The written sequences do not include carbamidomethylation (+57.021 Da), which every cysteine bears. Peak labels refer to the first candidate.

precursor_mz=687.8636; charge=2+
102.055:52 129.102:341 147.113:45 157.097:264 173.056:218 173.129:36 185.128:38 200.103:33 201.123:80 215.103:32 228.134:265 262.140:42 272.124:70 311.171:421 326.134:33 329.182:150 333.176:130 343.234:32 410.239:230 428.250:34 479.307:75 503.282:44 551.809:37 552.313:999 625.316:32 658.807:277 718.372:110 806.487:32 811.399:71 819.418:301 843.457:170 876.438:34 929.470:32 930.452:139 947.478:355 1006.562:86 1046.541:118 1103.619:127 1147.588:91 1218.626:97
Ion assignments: 147.113 (y1 +K), 262.140 (y2 +D), 333.176 (y3 +A), 503.282 (y5 +GL), 718.372 (y7 +SQ), 819.418 (y8 +T), 947.478 (y9 +Q), 1046.541 (y10 +V), 1147.588 (y11 +T), 1218.626 (y12 +A), 157.097 (b1 +[+43.0058]-I), 228.134 (b2 +A), 329.182 (b3 +T), 428.250 (b4 +V), 929.470 (b9), 930.452 (y9-NH3), 311.171 (b3-H2O), 410.239 (b4-H2O), 129.102 (a1), 173.129 (internal-TV-CO), 185.128 (internal-LA), 201.123 (internal-TV)
Sequences that fit:
1) [+43.0058]-IATVQTSQGLADK - very high
Chemical formula: C57H99N17O22
Intensity explained: 58%
Cleavages seen: 11 of 12
Protein match: Multifunctional protein CAD (CAD, P27708)
Residues: 437-449
Protein's organism: Homo sapiens
Measured neutral mass: 1373.713 Da

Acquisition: The specimen is from Homo sapiens. Recorded for this sample: material: cells; strain: 143B.TK- and its rho0 derivative (mixed); method: SILAC labelling, Q Exactive; silac mix: rho0 cells versus parental 143B.TK- cells. These are HCD spectra.